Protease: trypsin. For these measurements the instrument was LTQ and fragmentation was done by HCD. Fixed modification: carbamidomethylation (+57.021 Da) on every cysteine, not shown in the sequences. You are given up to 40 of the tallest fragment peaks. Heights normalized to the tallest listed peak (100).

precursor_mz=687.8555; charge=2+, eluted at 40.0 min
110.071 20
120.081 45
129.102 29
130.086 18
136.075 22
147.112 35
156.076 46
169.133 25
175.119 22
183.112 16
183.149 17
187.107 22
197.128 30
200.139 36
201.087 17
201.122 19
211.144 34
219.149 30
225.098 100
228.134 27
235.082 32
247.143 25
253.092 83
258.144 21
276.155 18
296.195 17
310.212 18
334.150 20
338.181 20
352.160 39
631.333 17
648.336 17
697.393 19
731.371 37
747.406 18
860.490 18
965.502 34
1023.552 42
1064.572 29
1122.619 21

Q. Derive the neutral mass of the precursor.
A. Applying (m/z − 1.00728) × 2 yields 1373.696 Da.

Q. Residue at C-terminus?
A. Lysine, symbol K.

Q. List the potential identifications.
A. N(deam)HVYLVMGAIEK, probability 0.98

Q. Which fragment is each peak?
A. imm H = 110.07; y(1)-H2O = 129.10; y(1)-NH3 = 130.09; imm Y = 136.08; y(1) = 147.11; a(2) = 225.10; b(2)-H2O = 235.08; b(2) = 253.09; y(2)-H2O = 258.14; y(2) = 276.16; b(3)-H2O = 334.15; b(3) = 352.16; y(6) = 648.34; y(7) = 747.41; y(8) = 860.49; y(9) = 1023.55; y(10) = 1122.62

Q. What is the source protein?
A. Nitrilase 1 (NIT1, P32961), residues 117 to 128 (other genes whose proteins hold it: 2).